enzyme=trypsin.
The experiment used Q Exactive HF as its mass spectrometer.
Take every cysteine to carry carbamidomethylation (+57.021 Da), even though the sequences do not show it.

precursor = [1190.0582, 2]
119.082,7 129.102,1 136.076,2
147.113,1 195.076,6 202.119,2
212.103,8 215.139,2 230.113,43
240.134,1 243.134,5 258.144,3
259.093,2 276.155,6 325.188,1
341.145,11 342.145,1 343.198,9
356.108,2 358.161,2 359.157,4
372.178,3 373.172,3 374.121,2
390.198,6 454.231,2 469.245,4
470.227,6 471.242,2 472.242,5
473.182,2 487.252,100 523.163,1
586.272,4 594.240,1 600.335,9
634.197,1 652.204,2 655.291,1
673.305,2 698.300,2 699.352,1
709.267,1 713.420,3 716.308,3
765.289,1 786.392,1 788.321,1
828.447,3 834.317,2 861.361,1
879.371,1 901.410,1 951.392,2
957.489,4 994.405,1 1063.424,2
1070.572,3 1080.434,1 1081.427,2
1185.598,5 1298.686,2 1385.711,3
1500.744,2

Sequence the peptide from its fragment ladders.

With a charge of 2+, the precursor at m/z 1190.0582 amounts to 2378.102 Da as a neutral molecule.

y series, read from the C-terminus, starting from water plus a proton (19.018):
y1 147.113: +128.095 = K
y2 276.155: +129.042 = E
y3 390.198: +114.043 = N
y4 487.252: +97.054 = P
y5 600.335: +113.083 = L/I
y6 713.420: +113.085 = L/I
y7 828.447: +115.027 = D
y8 957.489: +129.042 = E
y9 1070.572: +113.083 = L/I
y10 1185.598: +115.026 = D
y11 1298.686: +113.088 = L/I
y12 1385.711: +87.025 = S
y13 1500.744: +115.033 = D
What is left from the last y ion to MH+: 878.37 = a gap (residues unknown)

Start at 1.007 (a proton) and follow the b series from the N-terminus:
b2 230.113: +229.106 = a mass that would fit Q + T
b3 343.198: +113.085 = L/I
b4 472.242: +129.044 = E
b6 716.308: +244.066 = a mass that would fit D + E
b7 879.371: +163.063 = Y
b8 994.405: +115.034 = D
b9 1081.427: +87.022 = S

What the steps support is <gap 229.106>LE<gap 244.066>YDSLDLEDLLPNEK; they leave the rest open. Leu and Ile weigh the same, so both are written L.

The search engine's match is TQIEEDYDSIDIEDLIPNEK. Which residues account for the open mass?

The gap of 229.106 is TQ, calculated 229.106.
The gap of 244.066 is ED, calculated 244.070.
The peptide's calculated mass is 2378.101 Da.

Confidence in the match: 99%
Marked peaks: 487.252 y4 | 230.113 b2 | 341.145 PNE internal | 600.335 y5 | 343.198 b3 | 212.103 b2-H2O | 470.227 y4-NH3 | 390.198 y3 | 276.155 y2 | 1185.598 y10 | 243.134 IE internal | 472.242 b4 | 957.489 y8 | 469.245 y4-H2O | 713.420 y6 | 258.144 y2-H2O | 828.447 y7 | 373.172 y3-NH3 | 372.178 IEE internal | 1070.572 y9 | 716.308 b6 | 1385.711 y12 | 454.231 b4-H2O | 1500.744 y13 | 358.161 DIE internal | 1298.686 y11 | 202.119 a2 | 698.300 b6-H2O | 1063.424 b9-H2O | 215.139 IE-CO internal | 471.242 IDIE internal | 356.108 EED-H2O internal | 136.076 immonium Y | 259.093 EE internal | 1081.427 b9 | 374.121 EED internal | 147.113 y1 | 129.102 y1-H2O | 325.188 b3-H2O | 994.405 b8 | 879.371 b7 | 523.163 EDYD internal | 861.361 b7-H2O